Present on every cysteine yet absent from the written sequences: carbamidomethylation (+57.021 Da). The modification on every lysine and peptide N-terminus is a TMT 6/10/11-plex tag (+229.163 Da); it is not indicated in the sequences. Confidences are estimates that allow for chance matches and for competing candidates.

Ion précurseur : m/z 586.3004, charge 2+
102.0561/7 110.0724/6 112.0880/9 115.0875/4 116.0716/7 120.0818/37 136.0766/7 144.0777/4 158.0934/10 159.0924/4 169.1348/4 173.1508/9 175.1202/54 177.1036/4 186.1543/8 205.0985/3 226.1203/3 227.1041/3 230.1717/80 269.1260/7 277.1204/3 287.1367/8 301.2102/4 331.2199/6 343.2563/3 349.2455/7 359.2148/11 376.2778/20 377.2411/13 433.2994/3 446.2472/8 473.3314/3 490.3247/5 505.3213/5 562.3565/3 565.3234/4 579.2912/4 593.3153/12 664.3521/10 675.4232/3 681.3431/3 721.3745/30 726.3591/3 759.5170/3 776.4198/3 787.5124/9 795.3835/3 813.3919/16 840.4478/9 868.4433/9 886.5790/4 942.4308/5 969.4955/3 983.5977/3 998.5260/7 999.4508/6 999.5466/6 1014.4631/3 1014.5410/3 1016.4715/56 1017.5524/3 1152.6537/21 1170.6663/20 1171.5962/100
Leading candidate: ESFAGFER
ID confidence: firm
Mods: only the fixed ones
Elemental formula: C50[13C]4H79N12[15N]O16
Monoisotopic mass: 1170.5872 Da
Mass error: -0.8 ppm
Matched intensity: 59%
Bonds covered: 7 of 7
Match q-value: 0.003
From protein: Protein translocase subunit SecA (secA, Q0K6N3)
Location: 767-774
Organism: Cupriavidus necator
Measured neutral mass: 1170.586 Da
Peak annotations: 175.1202 [y1] | 579.2912 [y5] | 726.3591 [y6] | 813.3919 [y7] | 359.2148 [b1] | 446.2472 [b2] | 593.3153 [b3] | 664.3521 [b4] | 721.3745 [b5] | 868.4433 [b6] | 158.0934 [y1-NH3] | 287.1367 [y2-NH3] | 795.3835 [y7-H2O] | 331.2199 [a1] | 565.3234 [a3] | 840.4478 [a6] | 1171.5962 [parent] | 102.0561 [imm(E)] | 112.0880 [imm(R-NH3)] | 120.0818 [imm(F)] | 230.1717 [cleaved tag]

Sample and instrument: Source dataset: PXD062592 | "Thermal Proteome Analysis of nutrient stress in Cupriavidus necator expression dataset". Sample: Cupriavidus necator H16. Sample conditions: strain: H16; material: cells. The peptides come from proteins digested with trypsin. Acquired on Q Exactive. Where isotope peaks gave a fragment's charge, it was converted to its singly charged m/z.